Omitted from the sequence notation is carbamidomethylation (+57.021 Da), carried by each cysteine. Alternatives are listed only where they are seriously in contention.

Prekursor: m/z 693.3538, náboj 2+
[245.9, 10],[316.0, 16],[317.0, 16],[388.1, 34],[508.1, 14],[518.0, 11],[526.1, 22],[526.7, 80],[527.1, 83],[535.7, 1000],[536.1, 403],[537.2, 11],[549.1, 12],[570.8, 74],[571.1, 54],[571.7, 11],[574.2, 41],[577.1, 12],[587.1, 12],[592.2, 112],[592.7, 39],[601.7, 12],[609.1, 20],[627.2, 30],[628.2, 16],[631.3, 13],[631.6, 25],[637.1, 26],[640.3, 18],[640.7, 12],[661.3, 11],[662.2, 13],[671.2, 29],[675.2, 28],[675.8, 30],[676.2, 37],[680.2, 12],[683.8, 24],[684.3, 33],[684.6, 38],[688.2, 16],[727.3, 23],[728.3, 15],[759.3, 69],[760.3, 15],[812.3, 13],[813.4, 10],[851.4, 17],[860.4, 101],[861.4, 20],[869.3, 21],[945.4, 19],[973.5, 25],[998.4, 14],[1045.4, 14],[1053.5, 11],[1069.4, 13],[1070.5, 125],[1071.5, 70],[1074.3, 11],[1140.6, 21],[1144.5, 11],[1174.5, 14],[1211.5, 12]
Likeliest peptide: SDIPLTANGEAAAR (0.99)
PTMs: none
Chemical formula: C57H96N18O22
Theoretical neutral mass: 1384.6947 Da
Error: -1.2 ppm
Measured neutral mass: 1384.693 Da
Identified fragments:
  388.1 y(4)
  574.2 y(6)
  759.3 y(8)
  860.4 y(9)
  973.5 y(10)
  1070.5 y(11)
  535.7 y(11) 2+
  592.2 y(12) 2+
  526.1 b(5)
  627.2 b(6)
  869.3 b(9)
  1140.6 b(12)
  671.2 y(7)-NH3
  527.1 y(11)-H2O 2+
  684.3 precursor-H2O 2+
  760.3 y(8) iso1
  861.4 y(9) iso1
  1071.5 y(11) iso1

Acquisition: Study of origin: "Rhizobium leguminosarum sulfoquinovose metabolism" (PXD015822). This one is from Rhizobium cf. leguminosarum. Sample conditions: material: whole cell lysate; treatment: sulfoquinovose. Proteins were subjected to digestion with trypsin. Mass spectrometer: LTQ Orbitrap Elite. Fragmentation method: CID. MS2 resolution: low (0.5 m/z tolerance).